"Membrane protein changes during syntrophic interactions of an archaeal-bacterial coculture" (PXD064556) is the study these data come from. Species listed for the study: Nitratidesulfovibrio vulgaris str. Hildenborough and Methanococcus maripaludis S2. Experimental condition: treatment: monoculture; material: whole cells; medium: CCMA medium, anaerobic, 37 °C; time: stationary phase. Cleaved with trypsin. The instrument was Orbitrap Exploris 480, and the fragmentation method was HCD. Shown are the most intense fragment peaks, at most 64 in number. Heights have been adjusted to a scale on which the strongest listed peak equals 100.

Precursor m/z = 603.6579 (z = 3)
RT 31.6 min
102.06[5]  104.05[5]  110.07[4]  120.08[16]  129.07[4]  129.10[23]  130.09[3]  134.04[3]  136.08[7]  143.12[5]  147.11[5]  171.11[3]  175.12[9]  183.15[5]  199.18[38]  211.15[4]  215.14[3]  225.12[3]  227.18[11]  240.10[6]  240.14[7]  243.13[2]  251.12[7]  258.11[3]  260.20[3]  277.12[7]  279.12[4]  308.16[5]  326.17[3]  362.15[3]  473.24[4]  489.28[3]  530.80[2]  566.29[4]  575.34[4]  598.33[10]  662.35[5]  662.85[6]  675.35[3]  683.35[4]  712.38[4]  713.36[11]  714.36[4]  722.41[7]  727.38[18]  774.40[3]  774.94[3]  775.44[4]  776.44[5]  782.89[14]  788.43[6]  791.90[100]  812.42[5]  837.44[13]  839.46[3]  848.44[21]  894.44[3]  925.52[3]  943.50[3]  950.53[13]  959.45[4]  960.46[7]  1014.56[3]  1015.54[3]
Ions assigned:
* 175.12 = y1 +R
* 566.29 = y4 +YVE
* 713.36 = y5 +F
* 925.52 = y7 +LV
* 598.33 = y9²⁺ +NR
* 662.85 = y10²⁺ +E
* 727.38 = y11²⁺ +E
* 791.90 = y12²⁺ +E
* 848.44 = y13²⁺ +I
* 227.18 = b2 +LI
* 782.89 = y12-H2O²⁺
* 199.18 = a2
* 215.14 = internal IE-CO
* 225.12 = internal IE-H2O
* 243.13 = internal IE
* 102.06 = imm E
* 120.08 = imm F
* 136.08 = imm Y
Top hit: LIEEENRLVFYVER
Confidence: 0.99
Molecular formula: C82H129N21O25 | Monoisotopic mass: 1807.9468 Da | Precursor mass error: +2.8 ppm | Bond coverage: 9 of 13 | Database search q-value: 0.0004 | Protein match: Large ribosomal subunit protein uL23 (rpl23, Q6LX09) | Protein positions: 19-32 | Protein's organism: Methanococcus maripaludis | Order not shown by the fragments: N6-R7, L8-V9, Y11-E13